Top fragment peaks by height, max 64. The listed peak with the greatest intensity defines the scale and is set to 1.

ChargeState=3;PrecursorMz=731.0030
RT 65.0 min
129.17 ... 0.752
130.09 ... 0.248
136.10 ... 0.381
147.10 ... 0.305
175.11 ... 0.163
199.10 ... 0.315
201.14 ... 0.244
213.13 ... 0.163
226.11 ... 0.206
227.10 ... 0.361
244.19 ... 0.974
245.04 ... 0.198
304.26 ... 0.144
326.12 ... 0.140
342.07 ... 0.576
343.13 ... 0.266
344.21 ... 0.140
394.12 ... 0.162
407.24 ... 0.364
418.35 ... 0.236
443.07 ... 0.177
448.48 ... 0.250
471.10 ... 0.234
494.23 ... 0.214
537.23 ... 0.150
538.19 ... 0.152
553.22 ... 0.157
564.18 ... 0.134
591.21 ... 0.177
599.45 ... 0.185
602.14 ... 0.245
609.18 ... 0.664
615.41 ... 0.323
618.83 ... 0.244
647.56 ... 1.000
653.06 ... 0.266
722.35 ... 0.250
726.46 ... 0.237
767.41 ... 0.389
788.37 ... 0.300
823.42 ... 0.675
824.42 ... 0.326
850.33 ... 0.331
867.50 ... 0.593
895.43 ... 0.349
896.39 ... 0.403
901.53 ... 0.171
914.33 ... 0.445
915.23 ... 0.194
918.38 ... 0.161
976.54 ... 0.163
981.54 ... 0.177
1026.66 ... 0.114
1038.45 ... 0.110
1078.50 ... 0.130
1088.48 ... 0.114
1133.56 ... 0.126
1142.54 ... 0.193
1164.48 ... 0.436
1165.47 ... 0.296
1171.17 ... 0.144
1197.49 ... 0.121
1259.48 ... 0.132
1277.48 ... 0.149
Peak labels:
* 147.10 = y1
* 244.19 = y2
* 407.24 = y3
* 538.19 = y4
* 767.41 = y7
* 914.33 = y8
* 1142.54 = y10
* 494.23 = b4
* 722.35 = b6
* 823.42 = b7
* 1164.48 = b10
* 1277.48 = b11
* 129.17 = y1-H2O
* 226.11 = y2-H2O
* 227.10 = y2-NH3
* 896.39 = y8-H2O
* 726.46 = y13-H2O^2
* 199.10 = b2-NH3
* 591.21 = b5-H2O or y5-H2O
* 609.18 = b5 or y5
* 136.10 = Y immonium
* 824.42 = b7 iso1
* 915.23 = y8 iso1
* 1165.47 = b10 iso1
Leading candidate: SKYDDITPEDIM(+15.99)SAAMYPK (0.95)
PTMs: oxidation on M12 | Elemental formula: C95H147N21O34S2 | Precursor mass error: +0.5 ppm | Explained intensity: 49% | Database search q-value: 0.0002 | Observed mass: 2189.987 Da | Residues whose order the peaks leave open: S1-D4, D5-I6, P8-E9, S13-A15

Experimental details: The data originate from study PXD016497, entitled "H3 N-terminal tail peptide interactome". This one is from Xenopus laevis. Conditions of this sample: material: egg extract; extract: biotinylated H3.3 N-terminal tail peptide pull-down, streptavidin beads. Cleavage enzyme: trypsin. Fragmentation was carried out by HCD, with Orbitrap Fusion as the instrument. Fragments were measured at unit resolution, so match them within 0.5 m/z.